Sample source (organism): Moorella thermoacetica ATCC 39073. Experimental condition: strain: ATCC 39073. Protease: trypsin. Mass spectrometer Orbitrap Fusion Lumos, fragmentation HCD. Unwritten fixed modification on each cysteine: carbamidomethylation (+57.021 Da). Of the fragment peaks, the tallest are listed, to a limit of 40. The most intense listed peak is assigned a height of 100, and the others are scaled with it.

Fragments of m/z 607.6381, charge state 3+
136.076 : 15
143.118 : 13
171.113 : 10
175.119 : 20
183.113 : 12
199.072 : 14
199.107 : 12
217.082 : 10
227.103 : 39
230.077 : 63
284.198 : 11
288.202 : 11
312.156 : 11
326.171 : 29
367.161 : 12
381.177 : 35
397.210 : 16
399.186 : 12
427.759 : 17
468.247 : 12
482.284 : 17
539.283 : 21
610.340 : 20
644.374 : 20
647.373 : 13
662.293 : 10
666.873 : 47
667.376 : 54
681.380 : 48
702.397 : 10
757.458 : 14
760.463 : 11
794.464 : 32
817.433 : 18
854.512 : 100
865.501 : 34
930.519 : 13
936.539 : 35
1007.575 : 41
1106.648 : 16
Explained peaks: 175.119 (y1), 288.202 (y2), 662.293 (y13++), 171.113 (b2), 284.198 (b3), 143.118 (a2)
Putative peptide: LGILTGGGDCPGLNAVIR, carrying a calcium ion in place of two protons (+37.947 Da) at an undetermined site [tentative, 40%]